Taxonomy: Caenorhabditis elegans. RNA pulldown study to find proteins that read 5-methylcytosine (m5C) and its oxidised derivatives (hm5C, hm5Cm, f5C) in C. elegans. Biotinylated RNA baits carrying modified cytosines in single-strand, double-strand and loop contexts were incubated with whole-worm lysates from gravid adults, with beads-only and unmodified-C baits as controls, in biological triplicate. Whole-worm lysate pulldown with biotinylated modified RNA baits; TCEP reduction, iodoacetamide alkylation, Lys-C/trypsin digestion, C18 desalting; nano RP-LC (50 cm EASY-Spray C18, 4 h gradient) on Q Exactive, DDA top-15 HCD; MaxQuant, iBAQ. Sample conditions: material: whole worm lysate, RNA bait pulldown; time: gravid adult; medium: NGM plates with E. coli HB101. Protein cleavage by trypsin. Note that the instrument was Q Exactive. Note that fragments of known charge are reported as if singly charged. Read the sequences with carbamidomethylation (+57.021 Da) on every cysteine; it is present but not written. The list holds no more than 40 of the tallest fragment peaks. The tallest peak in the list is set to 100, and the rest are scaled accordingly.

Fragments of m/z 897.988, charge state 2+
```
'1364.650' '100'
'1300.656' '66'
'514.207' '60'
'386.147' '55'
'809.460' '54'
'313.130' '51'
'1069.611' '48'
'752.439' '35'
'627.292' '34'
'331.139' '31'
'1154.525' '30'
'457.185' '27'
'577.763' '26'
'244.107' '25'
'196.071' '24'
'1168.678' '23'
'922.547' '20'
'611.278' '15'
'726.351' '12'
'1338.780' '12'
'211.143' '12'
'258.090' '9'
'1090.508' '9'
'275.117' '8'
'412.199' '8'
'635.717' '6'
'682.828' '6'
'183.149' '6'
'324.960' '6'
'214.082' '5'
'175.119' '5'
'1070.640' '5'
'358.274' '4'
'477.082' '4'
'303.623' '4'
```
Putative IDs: {"(+26.02)-CAQAGLVFIGPPAQAIR": "90%"}
Modified residues: an acetaldehyde adduct on the N-terminus
Calculated monoisotopic mass: 1793.9611 Da
Share of listed intensity explained: 47%
Protein: Methylcrotonoyl-CoA carboxylase subunit alpha, mitochondrial (mccc-1, O45430)
Protein positions: 112-128
Fragment matches: {"y1": 175.12, "b2": 258.09, "b3": 386.15, "b4": 457.19, "b5": 514.21, "b6": 627.29, "b7": 726.35, "y7": 752.44, "y8": 809.46, "y9": 922.55, "y10": 1069.61, "y11": 1168.68, "y13": 1338.78}